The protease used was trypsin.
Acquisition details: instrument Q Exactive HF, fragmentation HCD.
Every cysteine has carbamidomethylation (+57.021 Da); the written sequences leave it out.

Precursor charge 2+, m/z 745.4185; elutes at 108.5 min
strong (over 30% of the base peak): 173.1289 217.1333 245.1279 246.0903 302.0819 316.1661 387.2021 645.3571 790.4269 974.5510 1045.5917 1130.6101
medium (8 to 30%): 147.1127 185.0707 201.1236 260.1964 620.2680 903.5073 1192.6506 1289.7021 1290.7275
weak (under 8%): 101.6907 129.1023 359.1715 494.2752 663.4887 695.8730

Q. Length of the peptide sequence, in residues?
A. 14 amino acid residues.

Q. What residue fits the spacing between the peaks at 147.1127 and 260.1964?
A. The residue matching the gap of 113.0837 is leucine or isoleucine (L/I), residue mass 113.0841.

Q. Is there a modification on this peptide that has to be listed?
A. No modification to report.

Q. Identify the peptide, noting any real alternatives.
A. VTPFAAINSLTDLK
ID confidence: 99%
Also possible: -

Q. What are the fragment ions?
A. y1-H2O = 129.10, y1 = 147.11, a2 = 173.13, b2 = 201.12, internal-PF-CO = 217.13, internal-PF = 245.13, y2 = 260.20, internal-PFA = 316.17, y7-NH3++ = 387.20, y12++ = 645.36, y13++ = 695.87, y7 = 790.43, y8 = 903.51, y9 = 974.55, y10 = 1045.59, y11 = 1192.65, y12 = 1289.70